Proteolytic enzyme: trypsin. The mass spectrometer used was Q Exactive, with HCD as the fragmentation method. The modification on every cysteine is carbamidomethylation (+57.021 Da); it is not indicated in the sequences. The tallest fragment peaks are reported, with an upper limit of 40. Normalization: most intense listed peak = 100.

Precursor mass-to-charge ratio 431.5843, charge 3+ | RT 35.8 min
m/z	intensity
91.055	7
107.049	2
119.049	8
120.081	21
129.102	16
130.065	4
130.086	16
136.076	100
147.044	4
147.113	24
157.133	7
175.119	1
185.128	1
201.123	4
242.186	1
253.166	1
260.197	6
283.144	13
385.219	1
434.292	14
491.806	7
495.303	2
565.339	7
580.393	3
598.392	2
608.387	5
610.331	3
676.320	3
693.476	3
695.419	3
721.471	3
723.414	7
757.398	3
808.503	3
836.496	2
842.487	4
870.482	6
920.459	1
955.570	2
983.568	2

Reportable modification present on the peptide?
No, none to report.

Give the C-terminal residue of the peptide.
Lysine (K).

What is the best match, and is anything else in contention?
YFDLRPAGIIK
Probability correct: 99%
Could also be: none

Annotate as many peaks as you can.
y1 147.113 | y2 260.197 | y6 598.392 | y8++ 434.292 | y9++ 491.806 | y10++ 565.339 | b8 920.459 | y1-H2O 129.102 | y1-NH3 130.086 | y2-H2O 242.186 | a2 283.144 | int(DLR) 385.219 | F immonium 120.081 | Y immonium 136.076

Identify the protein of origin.
S-adenosylmethionine synthase (metK, A3DHM4, Acetivibrio thermocellus), residues 344 to 354.

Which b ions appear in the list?
b8.